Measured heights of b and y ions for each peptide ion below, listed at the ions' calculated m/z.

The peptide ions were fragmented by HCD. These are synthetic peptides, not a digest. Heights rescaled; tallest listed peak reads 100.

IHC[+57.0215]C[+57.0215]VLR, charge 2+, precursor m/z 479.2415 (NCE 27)
(175.119, 6%) y1
(251.150, 32%) b2
(288.203, 2%) y2
(354.170, 1%) y5²⁺
(387.271, 1%) y3
(411.181, 4%) b3
(422.699, 100%) y6²⁺
(547.302, 9%) y4
(670.280, 2%) b5
(707.333, 78%) y5
(783.364, 1%) b6
(844.392, 5%) y6

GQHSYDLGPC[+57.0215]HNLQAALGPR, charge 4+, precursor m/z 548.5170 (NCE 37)
(165.100, 1%) y3²⁺
(175.119, 17%) y1
(186.087, 5%) b2
(221.642, 5%) y4²⁺
(257.161, 1%) y5²⁺
(272.172, 12%) y2
(287.124, 2%) b5²⁺
(323.146, 18%) b3
(329.193, 85%) y3
(344.638, 3%) b6²⁺
(401.180, 3%) b7²⁺
(410.178, 13%) b4
(429.691, 4%) b8²⁺
(442.277, 100%) y4
(513.314, 60%) y5
(538.802, 13%) y10²⁺
(573.242, 6%) b5
(584.352, 82%) y6
(618.817, 3%) y11²⁺
(626.762, 6%) b11²⁺
(667.343, 8%) y12²⁺
(683.783, 38%) b12²⁺
(688.269, 43%) b6
(695.854, 12%) y13²⁺
(712.410, 17%) y7
(740.325, 25%) b13²⁺
(801.353, 11%) b7
(804.355, 14%) b14²⁺
(825.494, 11%) y8
(839.873, 7%) b15²⁺
(858.374, 10%) b8
(875.392, 2%) b16²⁺
(939.537, 17%) y9
(1076.596, 9%) y10
(1115.458, 4%) b10
(1236.627, 2%) y11

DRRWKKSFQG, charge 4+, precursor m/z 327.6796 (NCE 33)
(214.622, 35%) b3²⁺
(272.135, 6%) b2
(290.840, 23%) b6³⁺
(294.161, 8%) y7³⁺
(307.662, 21%) b4²⁺
(319.851, 28%) b7³⁺
(368.874, 77%) b8³⁺
(371.709, 65%) b5²⁺
(428.236, 14%) b3
(435.756, 100%) b6²⁺
(479.272, 43%) b7²⁺
(552.807, 9%) b8²⁺
(614.316, 20%) b4
(742.411, 6%) b5

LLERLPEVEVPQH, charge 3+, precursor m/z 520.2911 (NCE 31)
(156.077, 51%) y1
(191.098, 8%) y3²⁺
(227.175, 14%) b2
(240.632, 2%) y4²⁺
(256.663, 1%) b4²⁺
(284.135, 4%) y2
(313.205, 2%) b5²⁺
(354.687, 2%) y6²⁺
(356.218, 1%) b3
(361.732, 4%) b6²⁺
(381.188, 100%) y3
(426.253, 9%) b7²⁺
(467.735, 4%) y8²⁺
(475.787, 3%) b8²⁺
(480.257, 21%) y4
(512.319, 7%) b4
(524.277, 1%) y9²⁺
(540.308, 4%) b9²⁺
(602.328, 4%) y10²⁺
(609.299, 12%) y5
(625.403, 10%) b5
(666.849, 53%) y11²⁺
(708.367, 9%) y6
(723.391, 30%) y12²⁺
(851.499, 36%) b7
(950.567, 9%) b8
(1079.609, 13%) b9

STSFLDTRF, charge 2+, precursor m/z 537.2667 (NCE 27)
(166.086, 4%) y1
(189.087, 32%) b2
(276.119, 4%) b3
(322.187, 2%) y2
(326.177, 2%) y5²⁺
(399.711, 3%) y6²⁺
(423.187, 3%) b4
(423.235, 39%) y3
(443.227, 4%) y7²⁺
(454.727, 1%) b8²⁺
(493.751, 2%) y8²⁺
(536.271, 2%) b5
(538.262, 52%) y4
(651.346, 71%) y5
(798.414, 40%) y6
(885.446, 100%) y7
(908.447, 3%) b8
(986.494, 1%) y8

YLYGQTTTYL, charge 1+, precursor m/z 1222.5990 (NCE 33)
(277.155, 100%) b2
(295.165, 18%) y2
(440.218, 29%) b3
(497.239, 14%) b4
(625.298, 13%) b5
(726.346, 12%) b6
(827.393, 3%) b7

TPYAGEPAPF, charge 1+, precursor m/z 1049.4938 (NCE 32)
(199.108, 10%) b2
(263.139, 100%) y2
(334.176, 8%) y3
(362.171, 14%) b3
(431.229, 11%) y4
(433.208, 12%) b4
(490.230, 11%) b5
(619.272, 20%) b6
(716.325, 5%) b7
(787.362, 6%) b8

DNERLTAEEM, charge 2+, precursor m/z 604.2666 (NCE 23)
(150.058, 68%) y1
(230.077, 6%) b2
(279.101, 33%) y2
(359.120, 2%) b3
(400.698, 3%) b7²⁺
(408.144, 10%) y3
(465.220, 26%) b8²⁺
(479.181, 10%) y4
(489.732, 1%) y8²⁺
(515.221, 7%) b4
(529.741, 46%) b9²⁺
(580.228, 4%) y5
(628.305, 15%) b5
(693.312, 2%) y6
(729.353, 37%) b6
(800.390, 41%) b7
(849.413, 4%) y7
(929.432, 100%) b8
(978.456, 3%) y8
(1058.475, 72%) b9

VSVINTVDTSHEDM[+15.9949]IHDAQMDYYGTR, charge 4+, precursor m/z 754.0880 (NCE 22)
(175.119, 1%) y1
(187.108, 35%) b2
(286.176, 18%) b3
(399.260, 12%) b4
(496.251, 3%) y4
(513.303, 2%) b5
(614.351, 1%) b6
(659.315, 4%) y5
(666.609, 1%) y16³⁺
(699.331, 1%) b13²⁺
(729.302, 7%) y18³⁺
(767.644, 6%) y19³⁺
(774.342, 2%) y6
(785.679, 2%) b21³⁺
(800.667, 14%) y20³⁺
(808.845, 3%) y13²⁺
(834.350, 26%) y21³⁺
(866.359, 7%) y14²⁺
(872.364, 100%) y22³⁺
(905.382, 3%) y7
(910.059, 98%) y23³⁺
(943.081, 67%) y24³⁺
(972.092, 61%) y25³⁺
(999.409, 2%) y16²⁺
(1042.925, 2%) y17²⁺
(1093.449, 2%) y18²⁺
(1120.502, 1%) b20²⁺
(1150.963, 4%) y19²⁺
(1364.584, 2%) y23²⁺

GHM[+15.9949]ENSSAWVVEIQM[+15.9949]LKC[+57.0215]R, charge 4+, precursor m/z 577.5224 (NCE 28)
(175.119, 3%) y1
(195.088, 2%) b2
(293.108, 1%) b5²⁺
(335.150, 5%) y2
(336.624, 2%) b6²⁺
(380.140, 1%) b7²⁺
(398.211, 2%) y9³⁺
(415.659, 2%) b8²⁺
(426.215, 4%) y6²⁺
(463.245, 4%) y3
(482.757, 16%) y7²⁺
(493.260, 4%) y11³⁺
(508.698, 8%) b9²⁺
(547.278, 35%) y8²⁺
(558.232, 3%) b10²⁺
(576.329, 3%) y4
(585.209, 5%) b5
(596.812, 100%) y9²⁺
(646.347, 60%) y10²⁺
(723.364, 6%) y5
(739.386, 32%) y11²⁺
(759.273, 3%) b7
(774.905, 8%) y12²⁺
(818.421, 3%) y13²⁺
(830.310, 27%) b8
(851.423, 7%) y6
(964.507, 3%) y7
(1016.389, 16%) b9
(1093.549, 2%) y8
(1115.458, 2%) b10
(1192.618, 3%) y9

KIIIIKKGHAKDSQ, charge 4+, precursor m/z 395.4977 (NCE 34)
(147.076, 100%) y1
(234.108, 37%) y2
(242.186, 75%) b2
(343.167, 10%) y6²⁺
(349.135, 6%) y3
(355.270, 92%) b3
(368.253, 6%) b10³⁺
(371.678, 4%) y7²⁺
(408.907, 7%) y11³⁺
(410.952, 4%) b11³⁺
(435.725, 46%) y8²⁺
(446.602, 8%) y12³⁺
(468.354, 52%) b4
(478.305, 10%) b13³⁺
(484.296, 5%) y13³⁺
(499.773, 66%) y9²⁺
(548.267, 42%) y5
(551.877, 6%) b10²⁺
(556.315, 45%) y10²⁺
(581.438, 5%) b5
(612.857, 38%) y11²⁺
(669.399, 11%) y12²⁺
(685.326, 12%) y6
(709.533, 4%) b6
(742.348, 39%) y7
(870.443, 33%) y8
(998.538, 11%) y9